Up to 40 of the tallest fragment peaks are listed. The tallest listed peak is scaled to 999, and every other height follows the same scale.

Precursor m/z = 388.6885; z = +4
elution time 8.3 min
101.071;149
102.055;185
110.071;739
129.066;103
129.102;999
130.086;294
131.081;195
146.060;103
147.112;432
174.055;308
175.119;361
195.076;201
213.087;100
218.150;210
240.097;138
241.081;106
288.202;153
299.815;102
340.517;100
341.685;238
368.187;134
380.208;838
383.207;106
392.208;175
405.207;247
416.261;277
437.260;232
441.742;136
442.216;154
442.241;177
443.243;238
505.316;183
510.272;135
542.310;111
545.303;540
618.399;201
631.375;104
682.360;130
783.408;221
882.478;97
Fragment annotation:
175.12	y1
288.20	y2
416.26	y3
545.30	y4
682.36	y5
341.69	y5++
783.41	y6
392.21	y6++
882.48	y7
441.74	y7++
510.27	y8++
340.52	y8+++
383.21	y6-H2O++
240.10	b2-H2O
241.08	b2-NH3
101.07	a1
102.06	E immonium
110.07	H immonium
Suggested sequence: QEQM(ox)HVTHEQIR
Match confidence: 99%
Modifications: oxidation on M4
Formula: C63H102N22O22S
Calculated monoisotopic mass: 1550.7260 Da
Error: -0.7 ppm
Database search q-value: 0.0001
Protein's organism: Homo sapiens
Precursor neutral mass: 1550.725 Da
Residues the ladder does not order: Q1-M4

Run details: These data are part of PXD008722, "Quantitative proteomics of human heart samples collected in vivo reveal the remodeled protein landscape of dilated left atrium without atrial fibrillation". This one is from Homo sapiens. Experimental condition: material: right atrium biopsy; clinical group: mitral valve regurgitation; fraction: 3. The protease used was trypsin. Acquisition details: instrument Q Exactive, fragmentation HCD.